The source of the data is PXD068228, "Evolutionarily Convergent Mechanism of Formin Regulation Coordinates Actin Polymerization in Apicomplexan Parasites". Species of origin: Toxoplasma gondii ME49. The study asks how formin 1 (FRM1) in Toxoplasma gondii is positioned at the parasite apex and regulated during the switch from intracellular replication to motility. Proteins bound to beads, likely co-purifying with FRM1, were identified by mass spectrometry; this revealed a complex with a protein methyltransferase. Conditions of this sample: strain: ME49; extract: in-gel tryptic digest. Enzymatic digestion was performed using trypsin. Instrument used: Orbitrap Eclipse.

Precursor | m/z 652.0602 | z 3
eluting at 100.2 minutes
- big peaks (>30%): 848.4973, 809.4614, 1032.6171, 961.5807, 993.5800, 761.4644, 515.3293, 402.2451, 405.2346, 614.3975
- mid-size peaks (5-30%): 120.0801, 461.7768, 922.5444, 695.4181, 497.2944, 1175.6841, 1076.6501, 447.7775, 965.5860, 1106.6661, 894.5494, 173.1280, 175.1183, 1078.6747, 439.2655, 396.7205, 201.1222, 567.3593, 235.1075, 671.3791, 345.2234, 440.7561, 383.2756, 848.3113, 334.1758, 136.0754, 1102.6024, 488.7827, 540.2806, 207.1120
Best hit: IRIPSQNIAISFVLGGIR
Chance of being right: 99%
Modified residues: none | Elemental formula: C89H152N26O23 | Calculated mass: 1953.1524 Da | Precursor error: +3.3 ppm | From protein: Nuclease and tudor domain-containing protein (SND1, A0A125YS68) | Species: Toxoplasma gondii
Interpreted peaks:
| m/z | ion |
|---|---|
| 848.4973 | y(8) |
| 809.4614 | b(7) |
| 1032.6171 | y(10) |
| 961.5807 | y(9) |
| 993.5800 | b(9) |
| 761.4644 | y(7) |
| 515.3293 | y(5) |
| 402.2451 | y(4) |
| 405.2346 | b(7)++ |
| 614.3975 | y(6) |
| 120.0801 | imm F |
| 461.7768 | b(8)++ |
| 922.5444 | b(8) |
| 695.4181 | b(6) |
| 497.2944 | b(9)++ |
| 1175.6841 | b(11)-H2O |
| 965.5860 | a(9) |
| 1106.6661 | b(10) |
| 894.5494 | a(8) |
| 173.1280 | IS-CO internal |
| 175.1183 | y(1) |
| 1078.6747 | a(10) |
| 396.7205 | b(7)-NH3++ |
| 201.1222 | IS internal |
| 567.3593 | b(5) |
| 235.1075 | SF internal |
| 345.2234 | y(3) |
| 383.2756 | b(3) |
| 334.1758 | SFV internal |
| 488.7827 | b(9)-NH3++ |
| 207.1120 | SF-CO internal |